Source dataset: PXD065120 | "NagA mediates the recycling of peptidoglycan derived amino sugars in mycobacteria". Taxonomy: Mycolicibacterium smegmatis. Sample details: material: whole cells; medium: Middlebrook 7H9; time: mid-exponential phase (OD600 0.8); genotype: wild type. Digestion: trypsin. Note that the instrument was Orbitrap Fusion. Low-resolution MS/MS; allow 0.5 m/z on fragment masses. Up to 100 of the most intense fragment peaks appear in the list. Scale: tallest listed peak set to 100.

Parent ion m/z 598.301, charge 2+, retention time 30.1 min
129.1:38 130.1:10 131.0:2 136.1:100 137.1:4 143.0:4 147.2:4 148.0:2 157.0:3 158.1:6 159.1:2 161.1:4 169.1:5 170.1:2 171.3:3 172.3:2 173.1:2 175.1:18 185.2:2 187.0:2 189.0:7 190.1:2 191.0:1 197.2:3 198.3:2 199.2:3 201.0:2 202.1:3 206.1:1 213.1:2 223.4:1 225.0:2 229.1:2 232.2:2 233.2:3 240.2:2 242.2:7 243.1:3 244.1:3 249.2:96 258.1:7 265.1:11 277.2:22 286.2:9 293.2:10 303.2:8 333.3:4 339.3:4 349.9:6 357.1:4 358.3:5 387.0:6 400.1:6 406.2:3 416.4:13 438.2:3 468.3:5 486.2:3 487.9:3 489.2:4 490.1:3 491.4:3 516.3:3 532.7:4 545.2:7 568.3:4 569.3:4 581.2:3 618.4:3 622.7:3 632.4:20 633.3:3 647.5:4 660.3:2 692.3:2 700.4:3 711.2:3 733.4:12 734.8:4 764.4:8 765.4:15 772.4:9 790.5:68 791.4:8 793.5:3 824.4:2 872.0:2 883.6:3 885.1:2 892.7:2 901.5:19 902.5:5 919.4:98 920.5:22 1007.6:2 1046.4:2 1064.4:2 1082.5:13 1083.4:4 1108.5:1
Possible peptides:
* LYEGTSEIQR | 99%
Modifications: none
Elemental formula: C51H82N14O19
Theoretical neutral mass: 1194.5881 Da
Backbone bonds with an ion: 9 of 9
Observed mass: 1194.587 Da
Stretches of unproven order: none
Peaks accounted for:
136.1: imm(Y)
175.1: y1
249.2: a2
277.2: b2
286.2: y2-NH3
303.2: y2
406.2: b3
416.4: y3
545.2: y4
632.4: y5
733.4: y6
772.4: y7-H2O
790.5: y7
791.4: y7 M+1
901.5: y8-H2O
919.4: y8
920.5: y8 M+1
1082.5: y9
1083.4: y9 M+1